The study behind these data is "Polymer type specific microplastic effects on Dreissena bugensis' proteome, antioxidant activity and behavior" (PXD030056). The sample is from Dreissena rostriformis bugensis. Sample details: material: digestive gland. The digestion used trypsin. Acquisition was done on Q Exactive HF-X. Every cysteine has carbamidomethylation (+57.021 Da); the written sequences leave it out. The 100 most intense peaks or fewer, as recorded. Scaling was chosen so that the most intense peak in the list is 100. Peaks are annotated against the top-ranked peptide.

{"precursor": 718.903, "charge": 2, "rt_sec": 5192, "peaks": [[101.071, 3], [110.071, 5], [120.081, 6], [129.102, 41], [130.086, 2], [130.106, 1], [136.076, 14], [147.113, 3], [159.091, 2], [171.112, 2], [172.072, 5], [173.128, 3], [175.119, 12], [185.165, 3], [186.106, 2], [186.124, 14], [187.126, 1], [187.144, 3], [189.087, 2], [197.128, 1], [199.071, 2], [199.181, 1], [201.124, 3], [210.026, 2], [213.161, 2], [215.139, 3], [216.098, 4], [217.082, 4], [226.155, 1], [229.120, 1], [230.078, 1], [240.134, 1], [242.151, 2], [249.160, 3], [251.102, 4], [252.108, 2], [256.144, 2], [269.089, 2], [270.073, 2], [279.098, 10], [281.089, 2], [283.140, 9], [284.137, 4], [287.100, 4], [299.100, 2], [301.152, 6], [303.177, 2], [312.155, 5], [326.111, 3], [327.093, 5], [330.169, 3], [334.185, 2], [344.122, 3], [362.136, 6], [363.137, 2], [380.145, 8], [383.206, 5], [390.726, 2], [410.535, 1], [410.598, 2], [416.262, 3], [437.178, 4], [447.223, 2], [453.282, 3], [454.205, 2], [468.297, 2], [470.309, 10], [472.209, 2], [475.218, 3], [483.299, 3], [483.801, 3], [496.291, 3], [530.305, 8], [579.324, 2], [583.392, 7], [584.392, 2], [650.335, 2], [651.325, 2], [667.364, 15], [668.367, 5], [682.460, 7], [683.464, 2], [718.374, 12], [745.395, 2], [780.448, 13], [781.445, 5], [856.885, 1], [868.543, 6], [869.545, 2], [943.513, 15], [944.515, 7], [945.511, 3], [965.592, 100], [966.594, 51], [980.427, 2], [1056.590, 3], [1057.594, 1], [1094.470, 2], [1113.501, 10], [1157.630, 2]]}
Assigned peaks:
y1 +R	175.119
y4 +PVV	470.309
y5 +L	583.392
y6 +V	682.460
y7 +W	868.543
y8 +P	965.592
y8²⁺	483.299
b2 +GN	172.072
b3 +D	287.100
b4 +G	344.122
y4-NH3	453.282
b3-H2O	269.089
b3-NH3	270.073
b4-H2O	326.111
b4-NH3	327.093
b5-H2O	454.205
int(DGK)	301.152
int(PWV)	383.206
int(PWVL)	496.291
imm(W)	159.091
y8²⁺ M+1	483.801
y5 M+1	584.392
y6 M+1	683.464
y7 M+1	869.545
y8 M+1	966.594
Ranked matches:
#1 GNDGKPWVLPVVR: very strong, 99%
Modified residues: none; Molecular formula: C66H105N19O17; Share of listed intensity explained: 43%; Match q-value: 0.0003